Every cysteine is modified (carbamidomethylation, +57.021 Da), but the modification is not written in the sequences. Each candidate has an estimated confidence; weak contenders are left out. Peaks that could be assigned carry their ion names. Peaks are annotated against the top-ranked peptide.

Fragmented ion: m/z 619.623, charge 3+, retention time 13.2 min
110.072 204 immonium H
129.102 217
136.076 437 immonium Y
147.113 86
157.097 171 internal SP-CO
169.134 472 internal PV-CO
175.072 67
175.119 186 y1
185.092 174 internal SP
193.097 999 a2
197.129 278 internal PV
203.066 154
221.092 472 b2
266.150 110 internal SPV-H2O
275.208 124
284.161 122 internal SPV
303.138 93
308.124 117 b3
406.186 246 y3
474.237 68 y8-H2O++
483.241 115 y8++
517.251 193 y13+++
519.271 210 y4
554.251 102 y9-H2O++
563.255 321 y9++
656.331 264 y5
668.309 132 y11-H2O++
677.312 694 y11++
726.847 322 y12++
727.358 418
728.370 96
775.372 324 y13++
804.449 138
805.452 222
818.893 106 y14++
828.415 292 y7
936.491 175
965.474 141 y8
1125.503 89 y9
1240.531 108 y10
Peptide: GYSPVLDCHTAHIACR
Probability correct: 0.99
Theoretical neutral mass: 1855.8458 Da
Explained intensity: 81%
Cleavages seen: 12 of 15
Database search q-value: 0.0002
From protein: Elongation factor 1-alpha (TEF1, P02994)
Location: 354-369
Organism: Saccharomyces cerevisiae
Measured neutral mass: 1855.847 Da
Stretches of unproven order: G1-Y2, T10-A11, A14-C15

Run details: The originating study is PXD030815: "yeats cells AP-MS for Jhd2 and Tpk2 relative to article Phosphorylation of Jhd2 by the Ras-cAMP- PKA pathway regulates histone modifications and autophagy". Origin (species): Saccharomyces cerevisiae. Experimental condition: material: affinity-purified protein complexes from cell lysate; medium: YPD rich medium; time: grown to OD600 1.0; extract: anti-FLAG or IgG bead affinity purification, on-bead trypsin digest. The digest was prepared with trypsin. The measurements used Q Exactive HF as the mass spectrometer and HCD for fragmentation.